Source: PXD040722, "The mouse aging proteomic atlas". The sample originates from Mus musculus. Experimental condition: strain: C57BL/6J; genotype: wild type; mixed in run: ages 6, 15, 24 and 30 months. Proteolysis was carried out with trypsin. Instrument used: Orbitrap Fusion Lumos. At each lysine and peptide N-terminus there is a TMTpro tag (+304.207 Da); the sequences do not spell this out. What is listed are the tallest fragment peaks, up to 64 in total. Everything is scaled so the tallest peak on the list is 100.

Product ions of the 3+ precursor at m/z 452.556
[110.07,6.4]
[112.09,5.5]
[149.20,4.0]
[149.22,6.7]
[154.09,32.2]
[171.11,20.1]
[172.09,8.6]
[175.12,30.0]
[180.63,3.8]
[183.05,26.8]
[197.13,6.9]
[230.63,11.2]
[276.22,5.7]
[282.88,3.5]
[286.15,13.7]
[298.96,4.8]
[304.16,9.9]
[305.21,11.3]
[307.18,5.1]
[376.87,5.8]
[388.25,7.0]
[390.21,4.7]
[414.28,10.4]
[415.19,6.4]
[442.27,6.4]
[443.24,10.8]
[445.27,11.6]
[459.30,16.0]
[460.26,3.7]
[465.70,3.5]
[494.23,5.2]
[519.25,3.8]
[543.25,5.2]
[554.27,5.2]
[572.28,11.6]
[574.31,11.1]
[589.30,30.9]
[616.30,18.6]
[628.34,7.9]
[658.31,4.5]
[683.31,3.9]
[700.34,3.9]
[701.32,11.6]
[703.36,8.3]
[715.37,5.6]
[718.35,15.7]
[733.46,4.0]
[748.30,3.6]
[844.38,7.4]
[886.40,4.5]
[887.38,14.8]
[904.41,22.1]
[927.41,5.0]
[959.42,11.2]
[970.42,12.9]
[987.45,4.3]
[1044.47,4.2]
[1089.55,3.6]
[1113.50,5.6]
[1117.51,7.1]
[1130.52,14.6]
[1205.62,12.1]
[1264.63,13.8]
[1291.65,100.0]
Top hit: M(ox)GEEERER - almost certain
Modifications: oxidation on M1; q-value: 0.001; Protein: Caldesmon 1 (Cald1, E9QA15); Protein's organism: Mus musculus; Measured neutral mass: 1354.646 Da; Stretches of unproven order: G2-E3
Matched peaks:
175.12 → y1
304.16 → y2
460.26 → y3
230.63 → y3++
589.30 → y4
718.35 → y5
904.41 → y7
286.15 → y2-H2O
443.24 → y3-NH3
572.28 → y4-NH3
700.34 → y5-H2O
701.32 → y5-NH3
415.19 → y6-H2O++
886.40 → y7-H2O
887.38 → y7-NH3
445.27 → b2-CH4SO
574.31 → b3-CH4SO
703.36 → b4-CH4SO
112.09 → immonium R-NH3
305.21 → cleaved tag